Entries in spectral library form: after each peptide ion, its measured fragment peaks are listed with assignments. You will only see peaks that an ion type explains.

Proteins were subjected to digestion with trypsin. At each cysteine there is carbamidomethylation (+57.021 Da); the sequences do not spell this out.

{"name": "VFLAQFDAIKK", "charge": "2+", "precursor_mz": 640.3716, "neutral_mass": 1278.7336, "m_z": [261.159,263.099,275.202,360.221,416.730,431.266,459.325,460.766,462.196,508.792,559.319,574.348,631.859,721.420,831.457,849.477,902.507,903.484,920.516,1016.576,1033.595,1180.661,1279.731], "rel": [0.047,0.044,0.080,0.358,0.025,0.074,0.058,0.023,0.076,0.050,0.061,0.080,0.033,0.573,0.100,0.411,0.035,0.035,0.602,0.030,0.765,0.416,1.000], "assignment": ["FL internal","FD internal","y2","b3","y7-17(2+)","b4","y4","y8(2+)","AQFD internal","y9-17(2+)","b5","y5","p-17(2+)","y6","y7-18","y7","y8-18","y8-17","y8","y9-17","y9","y10","p"]}
Conf.: 99%

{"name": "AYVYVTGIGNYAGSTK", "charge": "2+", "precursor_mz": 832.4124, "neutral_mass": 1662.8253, "m_z": [463.249,497.232,568.306,596.303,626.307,665.839,697.343,736.361,740.347,796.899,797.376,910.447,950.458,967.492,1068.529,1313.662,1330.670,1429.728], "rel": [0.209,0.684,0.174,0.454,0.169,0.191,0.275,0.078,0.098,0.083,1.000,0.095,0.084,0.299,0.655,0.133,0.084,0.144], "assignment": ["y5","b4","a5","b5","y6","y13(2+)","b6","b7-18","y7","y15(2+)","y8","y9","y10-17","y10","y11","y13-17","y13","y14"]}
Conf.: 99%

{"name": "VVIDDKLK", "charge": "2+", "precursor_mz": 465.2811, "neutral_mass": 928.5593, "m_z": [244.125,260.194,312.227,357.210,388.286,415.744,443.209,472.236,503.314,600.327,618.340,713.410,731.423,812.479,830.491], "rel": [0.019,0.014,0.018,0.016,0.082,0.053,0.016,0.097,0.120,0.018,0.390,0.036,1.000,0.017,0.198], "assignment": ["DK internal","y2","b3","y6-18(2+)","y3","y7(2+)","VIDD internal","IDDK internal","y4","y5-18","y5","y6-18","y6","y7-18","y7"]}
Conf.: 99%